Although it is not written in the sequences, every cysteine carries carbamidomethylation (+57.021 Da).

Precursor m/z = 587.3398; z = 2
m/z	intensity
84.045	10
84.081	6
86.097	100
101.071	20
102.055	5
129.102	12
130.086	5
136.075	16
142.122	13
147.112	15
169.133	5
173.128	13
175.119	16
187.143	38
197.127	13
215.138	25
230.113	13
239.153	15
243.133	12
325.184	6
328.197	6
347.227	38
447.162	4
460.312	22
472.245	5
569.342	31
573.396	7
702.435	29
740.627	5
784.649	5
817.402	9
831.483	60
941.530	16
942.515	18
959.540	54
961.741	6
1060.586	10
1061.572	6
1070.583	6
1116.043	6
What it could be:
1) LTQEEILSLK, probability 0.99
PTMs: none
Formula: C52H92N12O18
Cleavages seen: 8 of 9
Taxon: Paramecium tetraurelia
Peak annotations: 84.045 is immonium E-H2O; 84.081 is immonium K-NH3; 86.097 is immonium L/I; 101.071 is immonium Q; 102.055 is immonium E; 129.102 is y(1)-H2O; 130.086 is y(1)-NH3; 147.112 is y(1); 187.143 is a(2); 197.127 is b(2)-H2O; 215.138 is b(2); 230.113 is int TQ; 243.133 is int EI; 325.184 is b(3)-H2O; 347.227 is y(3); 460.312 is y(4); 472.245 is b(4); 573.396 is y(5); 702.435 is y(6); 831.483 is y(7); 941.530 is y(8)-H2O; 942.515 is y(8)-NH3; 959.540 is y(8); 1060.586 is y(9)

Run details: Taxonomy: Paramecium tetraurelia. The peptides come from proteins digested with trypsin. Spectrometer: timsTOF Pro 2.